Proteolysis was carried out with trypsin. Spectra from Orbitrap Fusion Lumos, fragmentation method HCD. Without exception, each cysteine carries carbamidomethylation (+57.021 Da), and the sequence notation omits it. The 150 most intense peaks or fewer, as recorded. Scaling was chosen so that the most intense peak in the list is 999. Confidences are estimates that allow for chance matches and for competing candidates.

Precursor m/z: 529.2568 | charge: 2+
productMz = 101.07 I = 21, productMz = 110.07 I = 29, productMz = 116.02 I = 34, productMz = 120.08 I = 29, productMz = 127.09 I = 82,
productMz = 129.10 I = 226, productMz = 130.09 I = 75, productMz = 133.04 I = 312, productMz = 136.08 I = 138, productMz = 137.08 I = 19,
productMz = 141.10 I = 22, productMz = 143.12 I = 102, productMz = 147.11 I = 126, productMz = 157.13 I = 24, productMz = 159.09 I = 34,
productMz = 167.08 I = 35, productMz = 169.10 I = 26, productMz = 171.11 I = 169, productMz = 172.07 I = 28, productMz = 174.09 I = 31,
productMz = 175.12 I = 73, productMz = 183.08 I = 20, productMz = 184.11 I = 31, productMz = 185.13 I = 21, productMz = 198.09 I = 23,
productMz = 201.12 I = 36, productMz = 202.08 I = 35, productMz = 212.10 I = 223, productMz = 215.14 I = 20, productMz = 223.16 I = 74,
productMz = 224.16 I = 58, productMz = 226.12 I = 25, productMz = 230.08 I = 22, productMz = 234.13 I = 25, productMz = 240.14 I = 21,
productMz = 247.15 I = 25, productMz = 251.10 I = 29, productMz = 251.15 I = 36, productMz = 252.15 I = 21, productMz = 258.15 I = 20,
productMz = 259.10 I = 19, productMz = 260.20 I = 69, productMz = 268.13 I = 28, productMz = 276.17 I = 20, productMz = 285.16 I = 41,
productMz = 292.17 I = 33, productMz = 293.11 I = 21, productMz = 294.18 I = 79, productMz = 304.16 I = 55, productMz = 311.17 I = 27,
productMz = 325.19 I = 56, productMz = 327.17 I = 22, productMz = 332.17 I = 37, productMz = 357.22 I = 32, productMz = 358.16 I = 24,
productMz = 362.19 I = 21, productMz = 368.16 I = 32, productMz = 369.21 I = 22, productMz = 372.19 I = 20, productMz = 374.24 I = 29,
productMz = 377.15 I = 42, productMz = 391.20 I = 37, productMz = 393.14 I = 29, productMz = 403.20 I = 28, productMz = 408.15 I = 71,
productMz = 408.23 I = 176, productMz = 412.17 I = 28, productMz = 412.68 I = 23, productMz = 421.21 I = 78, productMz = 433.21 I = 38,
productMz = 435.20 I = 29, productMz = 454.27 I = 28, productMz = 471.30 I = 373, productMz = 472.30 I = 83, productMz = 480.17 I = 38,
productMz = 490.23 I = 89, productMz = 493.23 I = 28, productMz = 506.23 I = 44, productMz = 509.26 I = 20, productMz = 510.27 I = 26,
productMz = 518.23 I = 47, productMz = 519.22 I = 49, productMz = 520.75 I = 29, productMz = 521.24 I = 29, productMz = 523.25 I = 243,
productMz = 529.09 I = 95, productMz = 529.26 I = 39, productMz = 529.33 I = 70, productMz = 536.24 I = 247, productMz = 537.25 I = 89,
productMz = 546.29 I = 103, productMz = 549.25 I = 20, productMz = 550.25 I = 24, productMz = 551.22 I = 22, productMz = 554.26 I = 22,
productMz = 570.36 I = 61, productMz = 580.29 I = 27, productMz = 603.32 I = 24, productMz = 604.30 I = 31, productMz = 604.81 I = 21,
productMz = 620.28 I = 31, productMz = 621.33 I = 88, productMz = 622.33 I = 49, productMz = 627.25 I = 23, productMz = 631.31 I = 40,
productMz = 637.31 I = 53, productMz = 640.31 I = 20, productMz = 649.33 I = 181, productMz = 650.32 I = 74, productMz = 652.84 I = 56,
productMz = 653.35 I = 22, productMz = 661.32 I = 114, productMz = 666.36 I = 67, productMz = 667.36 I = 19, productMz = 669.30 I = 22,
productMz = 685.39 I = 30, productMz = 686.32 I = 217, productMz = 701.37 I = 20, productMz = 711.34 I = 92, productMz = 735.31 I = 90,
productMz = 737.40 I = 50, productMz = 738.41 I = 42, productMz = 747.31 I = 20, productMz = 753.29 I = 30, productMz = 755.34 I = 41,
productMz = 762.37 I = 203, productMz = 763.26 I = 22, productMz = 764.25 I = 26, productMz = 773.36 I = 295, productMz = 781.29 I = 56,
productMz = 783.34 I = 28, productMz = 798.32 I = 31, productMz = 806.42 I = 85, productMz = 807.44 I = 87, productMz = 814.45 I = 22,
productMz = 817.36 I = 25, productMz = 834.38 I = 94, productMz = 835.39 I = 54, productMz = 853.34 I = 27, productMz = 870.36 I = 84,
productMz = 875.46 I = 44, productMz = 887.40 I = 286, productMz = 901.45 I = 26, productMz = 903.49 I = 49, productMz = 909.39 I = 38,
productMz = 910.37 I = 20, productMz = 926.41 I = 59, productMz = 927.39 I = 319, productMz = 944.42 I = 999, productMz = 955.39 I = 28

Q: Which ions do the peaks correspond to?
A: 147.11 is y(1)+ | 294.18 is y(2)+ | 408.23 is y(3)+ | 523.25 is y(4)+ | 686.32 is y(5)+ | 773.36 is y(6)+ | 887.40 is y(7)+ | 944.42 is y(8)+ | 171.11 is b(2)+ | 285.16 is b(3)+ | 372.19 is b(4)+ | 129.10 is y(1)-H2O+ | 130.09 is y(1)-NH3+ | 276.17 is y(2)-H2O+ | 391.20 is y(3)-NH3+ | 506.23 is y(4)-NH3+ | 755.34 is y(6)-H2O+ | 870.36 is y(7)-NH3+ | 435.20 is y(7)-H2O++ | 926.41 is y(8)-H2O+ | 927.39 is y(8)-NH3+ | 268.13 is b(3)-NH3+ | 518.23 is b(5)-NH3+ | 143.12 is a(2)+ | 520.75 is precursor-NH3++ | 172.07 is int GN | 174.09 is int NS-CO | 202.08 is int NS | 230.08 is int DN | 251.10 is int SY | 259.10 is int GNS | 377.15 is int DNF | 393.14 is int YDN | 480.17 is int NSYD | 120.08 is imm(F) | 136.08 is imm(Y) | 137.08 is imm(Y) isotope | 521.24 is precursor-NH3++ isotope

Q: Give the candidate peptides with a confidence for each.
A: IGNSYDNFK, 99%

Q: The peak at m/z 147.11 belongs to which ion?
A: The peak at m/z 147.11 comes from y(1)+, that is, the last residue (K), charge 1+.

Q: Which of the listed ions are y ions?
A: y1, y2, y3, y4, y5, y6, y7 and y8.

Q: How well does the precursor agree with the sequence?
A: That is an error of +10.8 ppm, since the calculated m/z is 529.2511.

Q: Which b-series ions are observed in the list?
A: b2, b3 and b4.